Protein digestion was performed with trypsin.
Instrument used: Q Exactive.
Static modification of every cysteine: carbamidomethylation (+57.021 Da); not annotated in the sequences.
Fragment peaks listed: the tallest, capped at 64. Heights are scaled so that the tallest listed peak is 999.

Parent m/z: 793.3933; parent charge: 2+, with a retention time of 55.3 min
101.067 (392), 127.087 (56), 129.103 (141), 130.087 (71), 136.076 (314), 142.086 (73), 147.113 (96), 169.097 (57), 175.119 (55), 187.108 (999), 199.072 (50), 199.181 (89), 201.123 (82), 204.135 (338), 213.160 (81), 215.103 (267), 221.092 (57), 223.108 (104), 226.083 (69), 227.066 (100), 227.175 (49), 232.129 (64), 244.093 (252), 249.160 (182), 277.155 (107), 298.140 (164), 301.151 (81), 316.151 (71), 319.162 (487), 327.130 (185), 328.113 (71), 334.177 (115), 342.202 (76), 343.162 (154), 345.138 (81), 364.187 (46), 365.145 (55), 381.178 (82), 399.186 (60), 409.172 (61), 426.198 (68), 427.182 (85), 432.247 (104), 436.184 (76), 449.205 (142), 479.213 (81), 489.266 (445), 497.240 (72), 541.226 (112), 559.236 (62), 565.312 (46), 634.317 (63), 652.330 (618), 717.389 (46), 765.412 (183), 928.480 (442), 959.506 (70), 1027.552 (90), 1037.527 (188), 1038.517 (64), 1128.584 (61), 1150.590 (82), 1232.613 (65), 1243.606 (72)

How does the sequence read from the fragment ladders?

At charge 2+, a precursor m/z of 793.3933 gives a neutral mass of 1584.772 Da.

We read the y series from the C-terminus, starting from water plus a proton (19.018):
y1 147.113: +128.095 = K
y2 204.135: +57.022 = G
y3 319.162: +115.027 = D
y4 432.247: +113.085 = L/I
y5 489.266: +57.019 = G
y6 652.330: +163.064 = Y
y7 765.412: +113.082 = L/I
y8 928.480: +163.068 = Y
y9 1027.552: +99.072 = V
y10 1128.584: +101.032 = T
Beyond the last y ion, up to the whole peptide (MH+): 457.20 = a stretch that the mass alone does not identify

The b ions, taken from the N-terminus, build up from a proton (1.007):
b2 215.103: +214.096 = perhaps D + V (order unknown)
b3 343.162: +128.059 = Q
b5 559.236: +216.074 = perhaps D + T, or E + S (order unknown)

The complement of y 1128.584 lies 115.04 from b 343.162: D

Sequence with mass gaps: [214.096 Da]QDTVYLYGLDGK. Leu and Ile weigh the same, so both are written L.

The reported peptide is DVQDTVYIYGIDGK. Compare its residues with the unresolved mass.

214.096 Da is DV, whose residues add up to 214.095.
Calculated mass 1584.767 Da; observed 1584.772 Da.

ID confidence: confident
Fragment ions: [(147.113, "y1"), (204.135, "y2"), (319.162, "y3"), (432.247, "y4"), (489.266, "y5"), (652.330, "y6"), (765.412, "y7"), (928.480, "y8"), (1027.552, "y9"), (1128.584, "y10"), (215.103, "b2"), (343.162, "b3"), (559.236, "b5"), (129.103, "y1-H2O"), (130.087, "y1-NH3"), (301.151, "y3-H2O"), (634.317, "y6-H2O"), (541.226, "b5-H2O"), (187.108, "a2"), (201.123, "int TV"), (221.092, "int YG"), (244.093, "int QD"), (249.160, "int YI-CO"), (277.155, "int YI"), (298.140, "int DTV-H2O"), (316.151, "int DTV"), (327.130, "int QDT-H2O"), (334.177, "int IYG"), (345.138, "int QDT"), (364.187, "int TVY"), (449.205, "int YGID"), (479.213, "int DTVY"), (497.240, "int YIYG"), (136.076, "Imm-Y")]
Probable second peptide in the scan: SYNAICALQGLGYR, 2+, precursor 793.40. Ions: y1 175.119, b3 365.145, b4 436.184, y5 565.312, y9 1037.527